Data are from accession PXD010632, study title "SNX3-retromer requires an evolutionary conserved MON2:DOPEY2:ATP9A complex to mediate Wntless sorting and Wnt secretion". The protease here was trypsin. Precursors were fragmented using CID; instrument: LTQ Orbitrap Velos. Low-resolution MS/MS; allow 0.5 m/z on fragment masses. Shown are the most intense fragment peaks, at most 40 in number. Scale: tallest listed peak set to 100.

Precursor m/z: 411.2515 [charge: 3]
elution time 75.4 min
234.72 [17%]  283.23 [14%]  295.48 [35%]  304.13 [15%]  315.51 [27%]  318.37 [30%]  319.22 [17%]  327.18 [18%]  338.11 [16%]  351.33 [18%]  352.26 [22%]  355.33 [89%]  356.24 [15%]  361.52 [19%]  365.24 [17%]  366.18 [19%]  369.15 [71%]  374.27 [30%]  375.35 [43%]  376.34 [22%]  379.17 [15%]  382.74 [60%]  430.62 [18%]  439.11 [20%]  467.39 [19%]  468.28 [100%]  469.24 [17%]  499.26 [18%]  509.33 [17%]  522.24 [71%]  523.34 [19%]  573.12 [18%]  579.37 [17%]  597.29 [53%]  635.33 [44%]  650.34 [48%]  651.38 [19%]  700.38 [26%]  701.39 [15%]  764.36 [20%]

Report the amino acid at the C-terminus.
It is arginine (R).

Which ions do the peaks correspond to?
b5 2+ at 318.37; b3-H2O or y3-NH3 at 338.11; y3 at 355.33; y7 2+ or b7 2+ at 439.11; y5 at 597.29; b5 at 635.33

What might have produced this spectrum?
LELLR[Label:13C(6)15N(4)]QNAVR[Label:13C(6)15N(4)]
Match probability: 0.90
Runners-up: none close